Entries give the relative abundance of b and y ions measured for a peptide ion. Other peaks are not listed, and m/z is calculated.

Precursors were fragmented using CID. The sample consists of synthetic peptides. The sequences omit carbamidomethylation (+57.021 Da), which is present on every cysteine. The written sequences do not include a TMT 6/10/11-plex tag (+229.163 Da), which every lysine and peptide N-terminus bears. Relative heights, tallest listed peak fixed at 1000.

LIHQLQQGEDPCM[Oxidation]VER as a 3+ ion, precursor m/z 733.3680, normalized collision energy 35
ion 297.20: 40 (b3++)
ion 304.16: 20 (y2)
ion 343.25: 60 (b1)
ion 361.23: 380 (b4++)
ion 403.23: 60 (y3)
ion 404.18: 80 (y6++)
ion 417.77: 190 (b5++)
ion 456.34: 140 (b2)
ion 461.69: 10 (y7++)
ion 481.80: 250 (b6++)
ion 545.83: 400 (b7++)
ion 550.27: 30 (y4)
ion 574.34: 150 (b8++)
ion 593.40: 290 (b3)
ion 618.75: 30 (y10++)
ion 638.86: 250 (b9++)
ion 682.78: 40 (y11++)
ion 696.38: 1000 (b10++)
ion 710.30: 20 (y5)
ion 721.46: 150 (b4)
ion 744.90: 70 (b11++)
ion 803.35: 30 (y13++)
ion 807.35: 740 (y6)
ion 824.92: 20 (b12++)
ion 834.54: 220 (b5)
ion 871.88: 20 (y14++)
ion 898.44: 40 (b13++)
ion 922.38: 170 (y7)
ion 947.97: 40 (b14++)
ion 962.60: 110 (b6)
ion 1012.49: 80 (b15++)
ion 1051.42: 60 (y8)
ion 1090.66: 30 (b7)
ion 1108.44: 250 (y9)
ion 1236.50: 90 (y10)
ion 1364.56: 30 (y11)
ion 1391.75: 30 (b10)
ion 1477.64: 20 (y12)

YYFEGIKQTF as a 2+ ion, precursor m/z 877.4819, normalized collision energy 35
ion 393.23: 360 (b1)
ion 556.30: 390 (b2)
ion 599.84: 10 (y8++)
ion 680.39: 600 (b7++)
ion 681.37: 70 (y9++)
ion 703.37: 340 (b3)
ion 744.42: 950 (b8++)
ion 752.45: 520 (y4)
ion 794.94: 1000 (b9++)
ion 832.41: 820 (b4)
ion 865.53: 60 (y5)
ion 889.43: 260 (b5)
ion 922.56: 840 (y6)
ion 1002.51: 370 (b6)
ion 1051.60: 390 (y7)
ion 1198.67: 580 (y8)
ion 1359.77: 100 (b7)
ion 1361.73: 610 (y9)

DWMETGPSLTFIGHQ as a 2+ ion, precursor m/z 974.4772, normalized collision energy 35
ion 284.14: 70 (y2)
ion 341.16: 230 (y3)
ion 345.20: 300 (b1)
ion 454.24: 180 (y4)
ion 528.78: 10 (y10++)
ion 531.28: 190 (b2)
ion 579.30: 10 (y11++)
ion 601.31: 220 (y5)
ion 662.32: 360 (b3)
ion 702.36: 280 (y6)
ion 709.34: 10 (y13++)
ion 791.36: 810 (b4)
ion 802.38: 40 (y14++)
ion 815.44: 110 (y7)
ion 892.41: 810 (b5)
ion 901.44: 740 (b14++)
ion 902.47: 620 (y8)
ion 949.43: 540 (b6)
ion 999.53: 160 (y9)
ion 1046.48: 80 (b7)
ion 1056.55: 280 (y10)
ion 1133.51: 300 (b8)
ion 1157.59: 290 (y11)
ion 1246.60: 490 (b9)
ion 1286.64: 110 (y12)
ion 1347.65: 490 (b10)
ion 1417.68: 90 (y13)
ion 1494.71: 480 (b11)
ion 1603.76: 170 (y14)
ion 1607.80: 1000 (b12)
ion 1664.82: 850 (b13)
ion 1801.88: 10 (b14)